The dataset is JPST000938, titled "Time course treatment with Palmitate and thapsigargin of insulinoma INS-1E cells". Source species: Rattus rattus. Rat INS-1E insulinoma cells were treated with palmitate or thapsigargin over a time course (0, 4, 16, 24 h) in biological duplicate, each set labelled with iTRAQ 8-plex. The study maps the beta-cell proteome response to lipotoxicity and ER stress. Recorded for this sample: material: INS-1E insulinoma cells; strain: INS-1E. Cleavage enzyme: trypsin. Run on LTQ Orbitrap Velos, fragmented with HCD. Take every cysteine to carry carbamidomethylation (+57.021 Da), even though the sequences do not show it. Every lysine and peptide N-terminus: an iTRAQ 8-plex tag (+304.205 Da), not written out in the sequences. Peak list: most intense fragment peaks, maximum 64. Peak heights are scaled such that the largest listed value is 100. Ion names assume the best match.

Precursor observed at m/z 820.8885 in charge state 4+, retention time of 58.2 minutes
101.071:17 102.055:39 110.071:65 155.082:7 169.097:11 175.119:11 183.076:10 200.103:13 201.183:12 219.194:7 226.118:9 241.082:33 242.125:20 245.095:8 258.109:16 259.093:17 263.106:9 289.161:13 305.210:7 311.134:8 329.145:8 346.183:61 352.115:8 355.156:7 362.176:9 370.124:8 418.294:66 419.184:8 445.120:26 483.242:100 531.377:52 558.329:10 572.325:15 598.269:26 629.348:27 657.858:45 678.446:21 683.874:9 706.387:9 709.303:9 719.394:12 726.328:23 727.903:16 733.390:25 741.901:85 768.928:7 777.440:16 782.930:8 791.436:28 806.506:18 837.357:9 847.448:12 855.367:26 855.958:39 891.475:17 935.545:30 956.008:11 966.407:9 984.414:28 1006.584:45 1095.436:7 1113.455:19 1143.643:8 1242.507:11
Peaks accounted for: y1+ +R = 175.119; y3+ +GG = 289.161; y4+ +G = 346.183; y5+ +H = 483.242; y5++ = 242.125; y6+ +D = 598.269; y7+ +Q = 726.328; y8+ +E = 855.367; y9+ +E = 984.414; y10+ +E = 1113.455; y11+ +E = 1242.507; b1+ +L = 418.294; b2+ +L = 531.377; b3+ +F = 678.446; b4+ +Q = 806.506; b5+ +E = 935.545; b6+ +A = 1006.584; b7+ +H = 1143.643; b7++ = 572.325; b8++ +N = 629.348; b9++ +G = 657.858; b10++ +P = 706.387; b11++ +A = 741.901; b12++ +V = 791.436; b13++ +E = 855.958; b14++ +A = 891.475; y7-NH3+ = 709.303; y7-NH3++ = 355.156; y8-H2O+ = 837.357; y8-H2O++ = 419.184; y9-H2O+ = 966.407; y10-H2O+ = 1095.436; b11-NH3++ = 733.390; b12-NH3++ = 782.930; b13-NH3++ = 847.448; internal GP = 155.082; internal PA = 169.097; internal AQ = 200.103; internal GPA = 226.118; internal EE-H2O = 241.082; internal QE = 258.109; internal EE = 259.093; internal QEA-H2O = 311.134; internal QEA = 329.145; immonium Q = 101.071; immonium E = 102.055; immonium H = 110.071; tag ion = 305.210
Sequence: LLFQEAHNGPAVEAQEEEEEQDHGGGR, probability 0.99
Formula: C131[13C]7H210N41[15N]O51
Monoisotopic mass: 3279.5335 Da
Error: -2.6 ppm
Source protein: Serine/threonine-protein kinase TAO1 (Taok1, O88664)
Order not shown by the fragments: Q15-E16